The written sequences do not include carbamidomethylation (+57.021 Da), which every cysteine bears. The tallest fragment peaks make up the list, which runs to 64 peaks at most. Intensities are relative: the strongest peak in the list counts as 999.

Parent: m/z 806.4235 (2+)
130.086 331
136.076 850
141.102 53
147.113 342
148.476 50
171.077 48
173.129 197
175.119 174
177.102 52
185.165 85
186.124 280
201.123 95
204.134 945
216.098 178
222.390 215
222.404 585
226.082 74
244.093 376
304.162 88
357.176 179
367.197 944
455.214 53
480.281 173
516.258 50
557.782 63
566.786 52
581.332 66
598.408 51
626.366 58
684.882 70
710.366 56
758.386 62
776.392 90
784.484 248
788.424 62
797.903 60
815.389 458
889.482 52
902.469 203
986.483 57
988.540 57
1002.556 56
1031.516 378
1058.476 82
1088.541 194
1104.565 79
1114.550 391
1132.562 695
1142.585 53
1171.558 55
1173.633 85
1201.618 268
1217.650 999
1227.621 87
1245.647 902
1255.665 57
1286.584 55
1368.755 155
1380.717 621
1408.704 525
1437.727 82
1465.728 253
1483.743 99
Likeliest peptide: NEIIRFEETLYGK
Estimated confidence: very high
Modifications: none
Formula: C73H114N18O23
Calculated mass: 1610.8304 Da
Precursor error: +1.3 ppm
Explained intensity: 73%
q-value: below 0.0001
Protein: Sedoheptulose-1,7-bisphosphatase, chloroplastic (KK1_020103, A0A151U993)
Taxon: Cajanus cajan
Labelled peaks:
mz,ion
130.086,y(1)-NH3+
136.076,imm. Y
147.113,y(1)+
186.124,y(2)-H2O+
204.134,y(2)+
216.098,a(2)+
226.082,b(2)-H2O+
244.093,b(2)+
357.176,b(3)+
367.197,y(3)+
480.281,y(4)+
516.258,b(8)++
557.782,b(9)-H2O++
566.786,b(9)++
581.332,y(5)+
626.366,b(5)+
684.882,y(11)++
710.366,y(6)+
797.903,prec-NH3++
902.469,b(7)+
986.483,y(8)+
1031.516,b(8)+
1104.565,a(9)+
1114.550,b(9)-H2O+
1132.562,b(9)+
1142.585,y(9)+
1217.650,a(10)+
1245.647,b(10)+
1255.665,y(10)+
1368.755,y(11)+
1380.717,a(11)+
1408.704,b(11)+
1465.728,b(12)+

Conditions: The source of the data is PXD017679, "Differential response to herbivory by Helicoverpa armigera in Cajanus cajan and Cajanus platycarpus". Organism(s): Cajanus cajan. Experimental condition: material: leaf. Proteins were digested with trypsin. Spectrometer: Q Exactive HF.